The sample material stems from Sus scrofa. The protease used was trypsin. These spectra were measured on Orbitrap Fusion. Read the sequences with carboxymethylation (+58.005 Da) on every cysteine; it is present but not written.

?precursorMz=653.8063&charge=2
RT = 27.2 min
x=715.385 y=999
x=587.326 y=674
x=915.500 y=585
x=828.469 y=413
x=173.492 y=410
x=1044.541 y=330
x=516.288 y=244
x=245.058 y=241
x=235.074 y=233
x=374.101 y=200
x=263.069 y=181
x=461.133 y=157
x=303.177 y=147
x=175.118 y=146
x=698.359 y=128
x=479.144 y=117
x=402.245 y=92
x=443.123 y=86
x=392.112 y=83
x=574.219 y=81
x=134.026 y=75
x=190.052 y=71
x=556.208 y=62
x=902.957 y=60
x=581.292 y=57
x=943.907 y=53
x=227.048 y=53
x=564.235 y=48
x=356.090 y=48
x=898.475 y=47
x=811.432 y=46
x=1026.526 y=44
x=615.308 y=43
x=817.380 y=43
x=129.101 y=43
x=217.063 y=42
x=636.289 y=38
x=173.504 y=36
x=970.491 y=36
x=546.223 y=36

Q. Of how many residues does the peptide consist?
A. Residue count: 11.

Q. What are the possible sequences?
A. CTESLQANVQR
Confidence: 0.99

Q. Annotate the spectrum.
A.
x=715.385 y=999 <y6>
x=587.326 y=674 <y5>
x=915.500 y=585 <y8>
x=828.469 y=413 <y7>
x=173.492 y=410 <n/a>
x=1044.541 y=330 <y9>
x=516.288 y=244 <y4>
x=245.058 y=241 <b2-H2O>
x=235.074 y=233 <a2>
x=374.101 y=200 <b3-H2O>
x=263.069 y=181 <b2>
x=461.133 y=157 <b4-H2O>
x=303.177 y=147 <y2>
x=175.118 y=146 <y1>
x=698.359 y=128 <y6-NH3>
x=479.144 y=117 <b4>
x=402.245 y=92 <y3>
x=443.123 y=86 <n/a>
x=392.112 y=83 <b3>
x=574.219 y=81 <b5-H2O>
x=134.026 y=75 <a1>
x=190.052 y=71 <n/a>
x=556.208 y=62 <n/a>
x=902.957 y=60 <n/a>
x=581.292 y=57 <n/a>
x=943.907 y=53 <n/a>
x=227.048 y=53 <n/a>
x=564.235 y=48 <n/a>
x=356.090 y=48 <n/a>
x=898.475 y=47 <y8-NH3>
x=811.432 y=46 <n/a>
x=1026.526 y=44 <y9-H2O>
x=615.308 y=43 <n/a>
x=817.380 y=43 <n/a>
x=129.101 y=43 <n/a>
x=217.063 y=42 <n/a>
x=636.289 y=38 <n/a>
x=173.504 y=36 <n/a>
x=970.491 y=36 <n/a>
x=546.223 y=36 <n/a>

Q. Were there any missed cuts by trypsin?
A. Zero.